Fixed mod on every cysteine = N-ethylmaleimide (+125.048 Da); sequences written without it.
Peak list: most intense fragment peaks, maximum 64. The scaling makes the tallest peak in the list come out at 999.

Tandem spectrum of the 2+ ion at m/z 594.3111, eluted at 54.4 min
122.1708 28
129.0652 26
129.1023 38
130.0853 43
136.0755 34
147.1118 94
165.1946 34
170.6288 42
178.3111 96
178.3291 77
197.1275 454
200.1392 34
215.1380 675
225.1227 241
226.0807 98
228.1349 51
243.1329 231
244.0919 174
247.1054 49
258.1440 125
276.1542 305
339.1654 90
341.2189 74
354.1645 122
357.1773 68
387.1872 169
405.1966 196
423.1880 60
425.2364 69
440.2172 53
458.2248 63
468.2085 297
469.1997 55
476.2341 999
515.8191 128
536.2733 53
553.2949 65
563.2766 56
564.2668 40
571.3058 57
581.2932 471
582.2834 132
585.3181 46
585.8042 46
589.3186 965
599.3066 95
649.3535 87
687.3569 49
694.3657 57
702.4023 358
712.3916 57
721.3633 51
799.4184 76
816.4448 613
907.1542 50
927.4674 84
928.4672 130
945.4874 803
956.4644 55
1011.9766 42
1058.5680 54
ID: ELENLLAEEK (confidence 0.99)
Mods: none
Formula: C51H86N12O20
Theoretical neutral mass: 1186.6081 Da
Intensity explained: 81%
Bonds covered: 9 of 9
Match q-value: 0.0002
Precursor neutral mass: 1186.608 Da
Order taken from the database: none
What each peak is: 129.1023 -> y1-H2O, 130.0853 -> y1-NH3, 147.1118 -> y1, 200.1392 -> NL-CO internal, 215.1380 -> a2, 225.1227 -> b2-H2O, 226.0807 -> EN-H2O internal, 228.1349 -> NL internal, 243.1329 -> b2, 244.0919 -> EN internal, 258.1440 -> y2-H2O, 276.1542 -> y2, 339.1654 -> LEN-H2O internal, 341.2189 -> NLL internal, 354.1645 -> b3-H2O, 357.1773 -> LEN internal, 387.1872 -> y3-H2O, 405.1966 -> y3, 458.2248 -> y4-H2O, 468.2085 -> b4-H2O, 476.2341 -> y4, 571.3058 -> y5-H2O, 581.2932 -> b5-H2O, 582.2834 -> b5-NH3, 585.8042 -> precursor-NH3²⁺, 589.3186 -> y5, 599.3066 -> b5, 702.4023 -> y6, 712.3916 -> b6, 799.4184 -> y7-NH3, 816.4448 -> y7, 927.4674 -> y8-H2O, 928.4672 -> y8-NH3, 945.4874 -> y8, 1058.5680 -> y9

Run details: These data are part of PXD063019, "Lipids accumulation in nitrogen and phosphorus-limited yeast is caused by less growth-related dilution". The study covers Yarrowia lipolytica and Rhodotorula toruloides. Sample details: strain: IFO0880; material: cells; method: label-free data-dependent acquisition, Orbitrap Fusion Lumos. Digestion: trypsin. The fragmentation method was HCD.